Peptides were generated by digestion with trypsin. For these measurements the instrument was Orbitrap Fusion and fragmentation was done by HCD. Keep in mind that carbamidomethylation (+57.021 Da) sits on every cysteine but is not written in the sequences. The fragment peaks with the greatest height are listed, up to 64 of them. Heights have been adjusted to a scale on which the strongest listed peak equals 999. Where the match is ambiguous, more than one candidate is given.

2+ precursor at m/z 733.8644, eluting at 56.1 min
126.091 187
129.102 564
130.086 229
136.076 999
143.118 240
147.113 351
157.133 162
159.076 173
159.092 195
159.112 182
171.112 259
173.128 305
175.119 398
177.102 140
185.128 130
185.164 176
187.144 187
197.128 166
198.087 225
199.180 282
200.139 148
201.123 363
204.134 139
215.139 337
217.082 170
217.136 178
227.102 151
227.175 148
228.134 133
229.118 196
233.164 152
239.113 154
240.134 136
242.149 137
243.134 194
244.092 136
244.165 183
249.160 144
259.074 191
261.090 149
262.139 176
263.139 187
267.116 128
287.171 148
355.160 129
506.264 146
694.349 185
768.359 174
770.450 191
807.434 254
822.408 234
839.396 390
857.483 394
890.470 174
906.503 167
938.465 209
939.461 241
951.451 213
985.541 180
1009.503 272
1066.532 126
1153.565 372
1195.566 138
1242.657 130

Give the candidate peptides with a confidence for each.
{"LGTGEAVAFDMIDK": "high"}

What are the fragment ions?
129.10 (y1-H2O) | 839.40 (y7) | 147.11 (y1) | 1009.50 (y9) | 171.11 (b2) | 939.46 (y8 isotope) | 143.12 (a2) | 130.09 (y1-NH3) | 938.47 (y8) | 244.17 (a3) | 262.14 (y2) | 768.36 (y6) | 506.26 (y4) | 1195.57 (y11)
Likely also present: ASGVSCVIAETFAR, charge 2, m/z 734.37; its peaks: 159.08 (b2) | 175.12 (y1) | 694.35 (y6) | 807.43 (y7) | 906.50 (y8) | 1066.53 (y9) | 1153.57 (y10)